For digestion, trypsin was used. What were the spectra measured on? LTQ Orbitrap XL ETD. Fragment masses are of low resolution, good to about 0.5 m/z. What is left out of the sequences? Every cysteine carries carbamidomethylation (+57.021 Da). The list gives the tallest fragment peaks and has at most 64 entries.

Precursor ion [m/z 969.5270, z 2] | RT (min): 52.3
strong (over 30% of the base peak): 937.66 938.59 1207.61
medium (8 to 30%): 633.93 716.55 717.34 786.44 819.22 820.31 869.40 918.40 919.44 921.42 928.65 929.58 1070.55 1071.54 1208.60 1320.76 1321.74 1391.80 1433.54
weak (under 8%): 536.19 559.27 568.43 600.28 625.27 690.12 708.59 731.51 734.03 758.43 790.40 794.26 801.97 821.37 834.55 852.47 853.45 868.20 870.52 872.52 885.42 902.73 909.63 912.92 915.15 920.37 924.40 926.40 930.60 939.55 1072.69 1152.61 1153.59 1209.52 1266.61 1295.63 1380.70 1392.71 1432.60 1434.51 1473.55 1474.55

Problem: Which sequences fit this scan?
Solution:
* ISAM(+15.99)GAAIHNAVNIAEIVK: secure, 99%

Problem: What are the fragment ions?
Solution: y5 = 559.27, y7 = 786.44, y8 = 885.42, y10 = 1070.55, y11 = 1207.61, y12 = 1320.76, y13 = 1391.80, y17^2 = 869.40, y18^2 = 912.92, b12 = 1152.61, b13 = 1266.61, b13^2 = 633.93, b7-H2O = 600.28, y10 isotope = 1071.54, y11 isotope = 1208.60, y12 isotope = 1321.74, y13 isotope = 1392.71

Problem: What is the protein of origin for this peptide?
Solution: DNA/RNA-binding protein Alba-like domain-containing protein (ECC02_002495, A0A7J6YC52), residues 63 to 81; number of other genes with the same peptide: 5.

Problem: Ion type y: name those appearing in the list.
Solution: y5, y7, y8, y10, y11, y12, y13, y17 and y18.

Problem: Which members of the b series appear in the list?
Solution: b12 and b13.

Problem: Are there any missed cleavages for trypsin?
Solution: It has none.